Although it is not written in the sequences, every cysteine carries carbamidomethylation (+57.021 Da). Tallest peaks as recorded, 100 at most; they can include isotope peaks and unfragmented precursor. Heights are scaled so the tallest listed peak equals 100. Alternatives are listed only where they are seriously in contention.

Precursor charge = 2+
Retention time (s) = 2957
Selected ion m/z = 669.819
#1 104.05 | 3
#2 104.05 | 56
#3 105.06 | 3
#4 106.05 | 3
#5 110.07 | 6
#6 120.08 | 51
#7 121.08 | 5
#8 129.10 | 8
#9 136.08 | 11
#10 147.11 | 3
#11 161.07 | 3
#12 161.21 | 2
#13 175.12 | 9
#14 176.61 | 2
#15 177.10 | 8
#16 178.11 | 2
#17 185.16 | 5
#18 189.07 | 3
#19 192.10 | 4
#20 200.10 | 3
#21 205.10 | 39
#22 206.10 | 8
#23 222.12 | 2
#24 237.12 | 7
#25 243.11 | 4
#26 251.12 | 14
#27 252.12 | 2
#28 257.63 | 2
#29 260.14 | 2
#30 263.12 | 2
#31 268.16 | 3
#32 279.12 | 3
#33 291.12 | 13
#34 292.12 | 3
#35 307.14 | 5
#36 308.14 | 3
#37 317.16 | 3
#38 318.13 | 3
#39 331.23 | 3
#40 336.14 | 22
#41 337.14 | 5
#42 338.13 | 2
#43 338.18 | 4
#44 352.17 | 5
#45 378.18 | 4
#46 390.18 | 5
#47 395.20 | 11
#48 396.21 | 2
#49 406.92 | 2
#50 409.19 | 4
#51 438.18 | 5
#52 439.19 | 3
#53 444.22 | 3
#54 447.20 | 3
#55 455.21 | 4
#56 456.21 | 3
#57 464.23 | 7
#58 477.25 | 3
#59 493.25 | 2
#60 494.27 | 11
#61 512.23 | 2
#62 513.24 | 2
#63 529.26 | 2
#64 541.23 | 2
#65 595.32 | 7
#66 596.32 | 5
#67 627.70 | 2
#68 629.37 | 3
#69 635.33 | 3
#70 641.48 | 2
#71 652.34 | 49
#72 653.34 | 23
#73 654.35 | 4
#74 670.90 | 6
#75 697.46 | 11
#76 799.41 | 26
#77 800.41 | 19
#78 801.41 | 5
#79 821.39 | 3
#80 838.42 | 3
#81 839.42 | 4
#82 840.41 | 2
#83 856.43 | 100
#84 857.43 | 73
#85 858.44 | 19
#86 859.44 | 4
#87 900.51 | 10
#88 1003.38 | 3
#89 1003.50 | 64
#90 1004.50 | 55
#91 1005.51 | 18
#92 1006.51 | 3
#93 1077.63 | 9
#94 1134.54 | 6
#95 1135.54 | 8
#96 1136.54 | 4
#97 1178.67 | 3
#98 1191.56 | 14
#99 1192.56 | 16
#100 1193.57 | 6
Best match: FGMFGFGTVGYR [secure, 99%]
Modified residues: none
Monoisotopic mass: 1337.6227 Da
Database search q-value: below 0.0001
Residues whose order the peaks leave open: none
Peak assignments:
856.43  y8
857.43  y8 M+1
1003.50  y9
104.05  immonium M
1004.50  y9 M+1
120.08  immonium F
652.34  y6
205.10  b2
799.41  y7
653.34  y6 M+1
336.14  b3
858.44  y8 M+2
800.41  y7 M+1
1005.51  y9 M+2
1192.56  y11 M+1
251.12  int MF-CO
1191.56  y11
494.27  y4
395.20  y3
136.08  immonium Y
175.12  y1
177.10  a2
1135.54  y10 M+1
206.10  b2 M+1
595.32  y5
1134.54  y10
1193.57  y11 M+2
801.41  y7 M+2
596.32  y5 M+1
121.08  immonium F M+1
337.14  b3 M+1
352.17  int FGF
654.35  y6 M+2
409.19  int FGFG
1136.54  y10 M+2
338.18  y2
859.44  y8 M+3
378.18  y3-NH3
477.25  y4-NH3
189.07  int GM
105.06  immonium M M+1
838.42  y8-H2O
1006.51  y9 M+3
308.14  a3
161.07  int GM-CO
279.12  int MF
318.13  b3-H2O
396.21  y3 M+1
252.12  int MF-CO M+1
178.11  a2 M+1
493.25  y9-H2O^2

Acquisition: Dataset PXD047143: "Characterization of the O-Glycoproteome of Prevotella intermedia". Origin (species): Prevotella intermedia ATCC 25611 = DSM 20706. Peptides were generated by digestion with trypsin. Note that the instrument was Orbitrap Fusion Lumos.